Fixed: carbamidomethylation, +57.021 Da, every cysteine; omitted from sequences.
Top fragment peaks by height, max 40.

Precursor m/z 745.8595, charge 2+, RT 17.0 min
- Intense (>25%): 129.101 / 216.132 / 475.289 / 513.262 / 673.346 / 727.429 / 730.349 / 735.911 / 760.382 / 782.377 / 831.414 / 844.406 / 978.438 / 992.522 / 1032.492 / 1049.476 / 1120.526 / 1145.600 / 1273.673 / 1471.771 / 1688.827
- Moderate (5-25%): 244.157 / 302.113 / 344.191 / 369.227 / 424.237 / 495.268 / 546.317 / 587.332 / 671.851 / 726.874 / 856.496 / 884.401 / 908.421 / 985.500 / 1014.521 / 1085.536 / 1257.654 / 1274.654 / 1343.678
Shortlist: {"SPSVAAM(ox)ASPQLCR": "high"}
Mods: oxidation on M7; Elemental formula: C60H103N19O21S2; Protein match: Isoform 2 of 3-mercaptopyruvate sulfurtransferase (MPST, P25325-2); Precursor neutral mass: 1489.704 Da; Stretches of unproven order: S1-V4, P10-R14
Peak labels: b6 (513.262), y5 (673.346), y6 (760.382), y7 (831.414), y8 (978.438), y9 (1049.476), y10 (1120.526)

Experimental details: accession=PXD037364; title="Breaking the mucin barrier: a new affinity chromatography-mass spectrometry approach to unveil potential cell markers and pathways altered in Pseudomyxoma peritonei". The study's record names Homo sapiens and Trypanosoma cruzi cruzi. The enzyme used for digestion was trypsin. Mass spectrometer: TripleTOF 6600.